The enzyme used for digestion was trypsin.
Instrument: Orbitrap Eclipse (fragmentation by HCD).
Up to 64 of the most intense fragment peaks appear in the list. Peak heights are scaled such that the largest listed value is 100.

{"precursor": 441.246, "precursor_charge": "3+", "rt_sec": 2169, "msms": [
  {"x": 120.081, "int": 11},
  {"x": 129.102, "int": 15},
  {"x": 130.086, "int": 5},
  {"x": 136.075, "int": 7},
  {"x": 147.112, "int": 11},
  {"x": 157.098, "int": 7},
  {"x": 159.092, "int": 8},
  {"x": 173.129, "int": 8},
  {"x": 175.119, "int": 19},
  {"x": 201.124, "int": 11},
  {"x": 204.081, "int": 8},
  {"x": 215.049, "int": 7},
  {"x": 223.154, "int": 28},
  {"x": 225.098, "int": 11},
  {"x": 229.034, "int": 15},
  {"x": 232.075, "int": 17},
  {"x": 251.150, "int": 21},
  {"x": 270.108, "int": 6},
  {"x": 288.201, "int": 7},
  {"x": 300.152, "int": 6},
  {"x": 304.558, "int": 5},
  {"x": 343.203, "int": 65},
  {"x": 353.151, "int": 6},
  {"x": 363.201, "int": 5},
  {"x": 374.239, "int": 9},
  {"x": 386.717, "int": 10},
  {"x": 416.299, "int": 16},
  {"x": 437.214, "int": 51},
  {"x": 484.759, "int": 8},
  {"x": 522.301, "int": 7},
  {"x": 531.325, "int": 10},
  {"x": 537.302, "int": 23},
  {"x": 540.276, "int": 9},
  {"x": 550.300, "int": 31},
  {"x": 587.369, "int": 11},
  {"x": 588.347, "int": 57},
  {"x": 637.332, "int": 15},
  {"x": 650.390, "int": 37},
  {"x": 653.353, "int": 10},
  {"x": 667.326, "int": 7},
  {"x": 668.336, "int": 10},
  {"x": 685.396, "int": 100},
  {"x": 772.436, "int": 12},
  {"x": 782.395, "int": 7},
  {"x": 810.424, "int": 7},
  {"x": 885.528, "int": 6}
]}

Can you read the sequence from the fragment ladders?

The neutral mass of the precursor (m/z 441.246, 3+) is 1320.716 Da.

y-ion ladder, read starting at the C-terminus, from H2O plus a proton (19.018):
y1 175.119: +156.101 = R
y2 288.201: +113.082 = L/I
y3 416.299: +128.098 = K
y4 531.325: +115.026 = D
y5 588.347: +57.022 = G
y6 685.396: +97.049 = P
y7 772.436: +87.040 = S
MH+ exceeds the last y ion by 549.29, corresponding to a gap, left open

Start at 1.007 (a proton) and follow the b series from the N-terminus:
b2 251.150: +250.143 = a gap consistent with H + L/I
b? 437.214: +186.064 = a gap consistent with W, or A + D, or E + G
b? 550.300: +113.086 = L/I
b? 637.332: +87.032 = S

Putting the steps together: <250.143><186.064>LSPGDKLR. This is not a full sequence. Mass does not tell L from I, so L stands for either.

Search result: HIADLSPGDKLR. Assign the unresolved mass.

HI weighs 250.143, for the gap of 250.143.
AD weighs 186.064, for the gap of 186.064.
The whole peptide comes to 1320.715 Da, against 1320.716 measured.

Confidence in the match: 99%
Peaks accounted for: y6 at 685.40, y6++ at 343.20, y5 at 588.35, b4 at 437.21, b5 at 550.30, a2 at 223.15, b2 at 251.15, y1 at 175.12, y3 at 416.30, b6 at 637.33, y7 at 772.44, internal LS at 201.12, y4 at 531.33, y7++ at 386.72, internal LS-CO at 173.13, y2 at 288.20, a5 at 522.30, internal PGD at 270.11
Probably co-isolated: AC(cam)LYAGVK/2 at m/z 441.23, with y1 at 147.11, b2 at 232.08, y4 at 374.24, y5 at 537.30, y6 at 650.39, y7 at 810.42